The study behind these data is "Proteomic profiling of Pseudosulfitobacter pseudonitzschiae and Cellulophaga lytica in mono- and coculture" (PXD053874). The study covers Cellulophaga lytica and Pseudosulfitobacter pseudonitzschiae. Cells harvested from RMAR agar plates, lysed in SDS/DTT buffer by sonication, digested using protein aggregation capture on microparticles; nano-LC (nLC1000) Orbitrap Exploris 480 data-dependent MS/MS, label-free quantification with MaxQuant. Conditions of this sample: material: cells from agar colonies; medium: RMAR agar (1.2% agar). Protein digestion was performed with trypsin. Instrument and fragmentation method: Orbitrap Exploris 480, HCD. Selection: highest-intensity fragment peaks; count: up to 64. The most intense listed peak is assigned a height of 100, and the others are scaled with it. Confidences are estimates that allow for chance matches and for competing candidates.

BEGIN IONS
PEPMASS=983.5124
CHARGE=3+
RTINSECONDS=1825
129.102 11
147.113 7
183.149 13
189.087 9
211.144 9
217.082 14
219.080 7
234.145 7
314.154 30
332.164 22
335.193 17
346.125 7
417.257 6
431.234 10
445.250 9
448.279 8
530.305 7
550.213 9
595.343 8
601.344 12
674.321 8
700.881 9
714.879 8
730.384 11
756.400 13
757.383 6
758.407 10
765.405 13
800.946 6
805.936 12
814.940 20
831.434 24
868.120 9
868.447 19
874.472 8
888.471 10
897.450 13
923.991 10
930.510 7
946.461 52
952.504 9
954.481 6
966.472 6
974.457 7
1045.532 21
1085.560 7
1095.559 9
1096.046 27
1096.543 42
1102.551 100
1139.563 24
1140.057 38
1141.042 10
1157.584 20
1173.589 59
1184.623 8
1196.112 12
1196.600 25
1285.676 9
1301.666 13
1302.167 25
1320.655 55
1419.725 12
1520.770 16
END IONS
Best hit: MSLLNDKKPSNTVTVFAGVDTEAVNAAR, probability 99%
PTMs: none
Molecular formula: C126H210N36O43S
Monoisotopic mass: 2947.5073 Da
Error: +2.7 ppm
Bonds covered: 17 of 27
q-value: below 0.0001
Protein: Uncharacterized protein (Celly_1600, F0RA80)
Residues: 59-86
Species: Cellulophaga lytica
Precursor neutral mass: 2947.515 Da
Order not shown by the fragments: M1-S2, N5-D6, P9-V13, N25-R28
Ion assignments: 189.087 int DT-CO | 217.082 int DT | 219.080 b2 | 314.154 b3-H2O | 332.164 b3 | 346.125 int DTE | 417.257 a4 | 431.234 y4 | 445.250 b4 | 530.305 y5 | 601.344 y6 | 674.321 b6 | 714.879 b13^2 | 730.384 y7 | 756.400 b14-H2O^2 | 765.405 b14^2 | 805.936 b15-H2O^2 | 814.940 b15^2 | 831.434 y8 | 888.471 b16^2 | 923.991 b17^2 | 930.510 b8 | 946.461 y9 | 952.504 b18^2 | 1045.532 y10 | 1102.551 y11 | 1173.589 y12 | 1320.655 y13 | 1419.725 y14 | 1520.770 y15